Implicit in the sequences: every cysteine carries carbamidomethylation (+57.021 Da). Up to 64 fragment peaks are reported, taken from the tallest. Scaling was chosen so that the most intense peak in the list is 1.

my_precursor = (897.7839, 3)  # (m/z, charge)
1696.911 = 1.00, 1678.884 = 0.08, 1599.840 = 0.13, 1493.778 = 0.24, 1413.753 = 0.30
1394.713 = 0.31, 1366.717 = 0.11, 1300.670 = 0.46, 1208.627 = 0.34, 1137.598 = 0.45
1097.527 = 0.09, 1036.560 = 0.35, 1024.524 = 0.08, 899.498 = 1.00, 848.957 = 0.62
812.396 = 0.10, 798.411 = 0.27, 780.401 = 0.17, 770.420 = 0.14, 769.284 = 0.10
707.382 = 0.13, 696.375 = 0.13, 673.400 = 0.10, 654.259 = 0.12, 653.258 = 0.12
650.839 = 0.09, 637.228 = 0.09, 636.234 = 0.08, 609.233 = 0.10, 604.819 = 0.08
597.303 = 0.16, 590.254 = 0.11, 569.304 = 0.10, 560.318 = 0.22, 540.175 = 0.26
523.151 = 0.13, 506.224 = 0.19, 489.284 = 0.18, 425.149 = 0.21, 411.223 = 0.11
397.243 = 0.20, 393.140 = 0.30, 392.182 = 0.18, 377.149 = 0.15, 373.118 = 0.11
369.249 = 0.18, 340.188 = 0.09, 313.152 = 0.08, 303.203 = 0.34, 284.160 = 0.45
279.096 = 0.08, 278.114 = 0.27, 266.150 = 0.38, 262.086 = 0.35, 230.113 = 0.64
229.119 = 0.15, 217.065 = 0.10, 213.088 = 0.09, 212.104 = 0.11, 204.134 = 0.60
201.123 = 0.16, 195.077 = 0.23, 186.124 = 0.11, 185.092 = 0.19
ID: TQM[Oxidation]NYDLIPSVIYTHPEIAWVGK (near certain)
Precursor mass error: -4.3 ppm
Precursor neutral mass: 2690.330 Da
Order taken from the database: T1-Q2, N4-Y5, S10-V11, P16-E17, G22-K23
Interpreted peaks:
204.134,y2
303.203,y3
489.284,y4
560.318,y5
673.400,y6
899.498,y8
1036.560,y9
1137.598,y10
569.304,y10(2+)
1300.670,y11
650.839,y11(2+)
1413.753,y12
707.382,y12(2+)
1599.840,y14
1696.911,y15
848.957,y15(2+)
230.113,b2
377.149,b3
654.259,b5
769.284,b6
186.124,y2-18
1678.884,y15-18
212.104,b2-18
213.088,b2-17
313.152,b3-64
590.254,b5-64
637.228,b5-17
185.092,int. PS
201.123,int. DL-28
229.119,int. DL
262.086,int. M[Oxidation]N
266.150,int. PSV-18
278.114,int. NY
279.096,int. YD
284.160,int. PSV
340.188,int. PEI
392.182,int. YDL
393.140,int. NYD
397.243,int. IPSV
411.223,int. PEIA
425.149,int. M[Oxidation]NY
506.224,int. NYDL
540.175,int. M[Oxidation]NYD
597.303,int. PEIAW
696.375,int. PEIAWV

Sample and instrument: Proteins were subjected to digestion with trypsin. Measured on Q Exactive (HCD).